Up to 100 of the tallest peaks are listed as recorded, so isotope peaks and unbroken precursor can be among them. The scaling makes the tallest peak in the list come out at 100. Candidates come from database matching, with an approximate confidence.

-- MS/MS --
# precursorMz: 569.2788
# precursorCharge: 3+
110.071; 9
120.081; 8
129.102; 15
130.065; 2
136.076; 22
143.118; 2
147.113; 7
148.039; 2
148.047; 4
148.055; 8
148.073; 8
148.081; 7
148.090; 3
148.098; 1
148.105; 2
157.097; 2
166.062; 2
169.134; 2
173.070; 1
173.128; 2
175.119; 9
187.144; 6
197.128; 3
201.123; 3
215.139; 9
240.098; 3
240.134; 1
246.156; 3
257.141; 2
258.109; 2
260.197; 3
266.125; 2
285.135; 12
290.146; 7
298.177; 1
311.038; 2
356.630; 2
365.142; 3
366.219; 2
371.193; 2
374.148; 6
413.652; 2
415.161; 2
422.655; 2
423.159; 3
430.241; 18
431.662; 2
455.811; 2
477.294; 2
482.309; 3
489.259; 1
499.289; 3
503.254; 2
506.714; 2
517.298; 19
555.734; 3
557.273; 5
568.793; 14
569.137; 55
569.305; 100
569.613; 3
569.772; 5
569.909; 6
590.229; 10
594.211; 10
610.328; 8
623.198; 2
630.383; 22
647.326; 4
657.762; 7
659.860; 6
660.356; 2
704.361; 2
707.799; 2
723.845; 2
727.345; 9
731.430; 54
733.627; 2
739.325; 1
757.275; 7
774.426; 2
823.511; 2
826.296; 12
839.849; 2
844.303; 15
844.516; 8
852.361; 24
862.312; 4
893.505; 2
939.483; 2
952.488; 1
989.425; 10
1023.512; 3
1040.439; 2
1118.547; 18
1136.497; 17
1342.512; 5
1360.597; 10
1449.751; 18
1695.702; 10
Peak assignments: 110.07 is immonium H | 129.10 is y1-18 | 136.08 is immonium Y | 147.11 is y1 | 260.20 is y2 | 366.22 is y6(2+) | 371.19 is internal IEQ | 422.66 is b7-18(2+) | 431.66 is b7(2+) | 499.29 is y4-18 | 517.30 is y4 | 594.21 is b5-18 | 630.38 is y5 | 731.43 is y6 | 757.28 is b6-18 | 844.30 is b7-18 | 844.52 is y7 | 862.31 is b7
Interpretation: EGC(+57.02)HQYSLTIEQLK
Probability: 0.90
Formula: C73H116N20O25S | Error: +0.3 ppm | Share of listed intensity explained: 27% | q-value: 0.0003 | Protein match: Palmitoyltransferase ZDHHC6 (ZDHHC6, Q9H6R6) | Position in protein: 293-306 | Precursor neutral mass: 1704.815 Da | Order not shown by the fragments: E1-S7, E11-Q12

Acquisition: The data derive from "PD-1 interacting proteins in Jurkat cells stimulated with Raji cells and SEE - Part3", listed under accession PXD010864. The sample analysed here came from Homo sapiens. Sample details: strain: Jurkat T cells with Raji B cells; material: cell lysate; extract: Strep-Tactin affinity purification of PD-1 complexes. Protein digestion was performed with trypsin. MS/MS acquired on Orbitrap Fusion Lumos. Fragment m/z values are singly charged equivalents where a charge could be assigned, and as recorded otherwise.